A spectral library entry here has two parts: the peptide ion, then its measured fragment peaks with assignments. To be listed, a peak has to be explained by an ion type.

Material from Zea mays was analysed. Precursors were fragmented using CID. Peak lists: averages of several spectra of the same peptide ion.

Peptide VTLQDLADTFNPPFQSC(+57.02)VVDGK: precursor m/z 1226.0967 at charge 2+
418.220 (271) y(4)
517.302 (224) y(5)
652.356 (152) b(6)-18
670.376 (126) b(6)
677.311 (99) y(6)
741.404 (321) b(7)
764.353 (307) y(7)
856.434 (478) b(8)
892.404 (330) y(8)
957.474 (297) b(9)
1087.536 (145) b(10)-17
1104.537 (331) b(10)
1217.070 (107) parent-18(2+)
1217.556 (478) parent-17(2+)
1233.579 (999) y(11)
1347.615 (157) y(12)
1494.703 (40) y(13)
Estimated probability: 0.99

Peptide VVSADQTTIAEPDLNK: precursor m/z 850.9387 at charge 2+
339.195 (91) b(4)-18
472.233 (209) b(5)
489.257 (83) y(4)
586.310 (999) y(5)
600.290 (180) b(6)
683.324 (124) b(7)-18
701.334 (189) b(7)
715.351 (427) y(6)
742.854 (112) y(14)-18(2+)
751.858 (181) y(14)(2+)
784.374 (139) b(8)-18
786.387 (954) y(7)
801.391 (102) y(15)(2+)
802.385 (142) b(8)
841.922 (179) parent-18(2+)
842.417 (202) parent-17(2+)
897.453 (185) b(9)-18
899.470 (374) y(8)
915.465 (125) b(9)
986.501 (117) b(10)
1000.516 (348) y(9)
1097.532 (55) b(11)-18
1101.563 (317) y(10)
1115.547 (158) b(11)
1229.621 (87) y(11)
1344.647 (110) y(12)
1502.716 (85) y(14)
Estimated probability: 0.99

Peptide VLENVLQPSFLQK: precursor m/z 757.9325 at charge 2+
275.173 (55) y(2)
342.198 (73) b(3)
472.266 (53) y(8)-17(2+)
527.313 (66) a(5)
538.280 (110) b(5)-17
555.308 (344) b(5)
651.852 (97) y(11)(2+)
668.393 (131) b(6)
708.394 (53) y(12)(2+)
719.402 (999) y(6)
749.420 (60) parent-17(2+)
796.452 (157) b(7)
829.449 (76) y(7)-18
847.461 (290) y(7)
960.546 (483) y(8)
1059.614 (63) y(9)
1173.647 (119) y(10)
1302.697 (107) y(11)
Estimated probability: 0.99

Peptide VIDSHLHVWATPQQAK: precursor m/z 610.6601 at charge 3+
340.116 (102) DSH internal
401.709 (130) b(7)(2+)
425.209 (135) PQQA internal
552.267 (77) b(5)
571.311 (751) y(5)
577.628 (88) y(15)(3+)
579.797 (143) b(10)(2+)
665.352 (162) b(6)
672.357 (417) y(6)
708.370 (118) y(12)(2+)
743.392 (567) y(7)
751.885 (227) y(13)(2+)
774.417 (141) a(7)
800.394 (138) y(14)-18(2+)
802.409 (433) b(7)
809.399 (999) y(14)(2+)
865.941 (380) y(15)(2+)
901.477 (201) b(8)
929.472 (542) y(8)
1028.540 (143) y(9)
1165.592 (156) y(10)
Estimated probability: 0.99